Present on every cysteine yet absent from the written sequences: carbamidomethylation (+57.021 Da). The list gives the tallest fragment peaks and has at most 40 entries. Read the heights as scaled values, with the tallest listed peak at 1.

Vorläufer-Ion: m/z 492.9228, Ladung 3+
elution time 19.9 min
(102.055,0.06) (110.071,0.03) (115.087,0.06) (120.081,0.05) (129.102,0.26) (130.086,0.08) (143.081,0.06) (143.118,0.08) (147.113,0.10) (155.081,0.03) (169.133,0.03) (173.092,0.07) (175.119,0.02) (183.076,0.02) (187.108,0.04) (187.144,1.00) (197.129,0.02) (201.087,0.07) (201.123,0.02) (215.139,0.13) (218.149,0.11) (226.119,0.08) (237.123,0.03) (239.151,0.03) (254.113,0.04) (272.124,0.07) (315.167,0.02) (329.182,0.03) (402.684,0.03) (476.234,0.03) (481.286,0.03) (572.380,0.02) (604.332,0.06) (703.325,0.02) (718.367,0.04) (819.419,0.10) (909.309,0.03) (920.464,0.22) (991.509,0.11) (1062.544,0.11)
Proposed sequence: TLEAAATTNKEEAK (prob. 99%)
Theoretical neutral mass: 1475.7468 Da; Precursor error: -0.1 ppm; Explained intensity: 85%; Bond coverage: 10 of 13; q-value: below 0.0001; Neutral mass: 1475.747 Da; Residues the ladder does not order: T1-L2, E3-A4
Assignments:
(102.055,0.06) [immonium E] (110.071,0.03) [?] (115.087,0.06) [internal AA-CO] (120.081,0.05) [?] (129.102,0.26) [y1-H2O] (130.086,0.08) [y1-NH3] (143.081,0.06) [internal AA] (143.118,0.08) [?] (147.113,0.10) [y1] (155.081,0.03) [internal AT-H2O] (169.133,0.03) [?] (173.092,0.07) [internal AT] (175.119,0.02) [?] (183.076,0.02) [internal EA-H2O] (187.108,0.04) [?] (187.144,1.00) [a2] (197.129,0.02) [b2-H2O] (201.087,0.07) [internal EA] (201.123,0.02) [y2-NH3] (215.139,0.13) [b2] (218.149,0.11) [y2] (226.119,0.08) [?] (237.123,0.03) [?] (239.151,0.03) [?] (254.113,0.04) [internal EAA-H2O] (272.124,0.07) [internal EAA] (315.167,0.02) [internal AAAT] (329.182,0.03) [y3-H2O] (402.684,0.03) [?] (476.234,0.03) [y4] (481.286,0.03) [?] (572.380,0.02) [?] (604.332,0.06) [y5] (703.325,0.02) [?] (718.367,0.04) [y6] (819.419,0.10) [y7] (909.309,0.03) [?] (920.464,0.22) [y8] (991.509,0.11) [y9] (1062.544,0.11) [y10]

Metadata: Sample origin: Schistosoma mansoni. Experimental condition: material: esophageal fragment; time: adult, 45 days after mouse infection. Protease used: trypsin.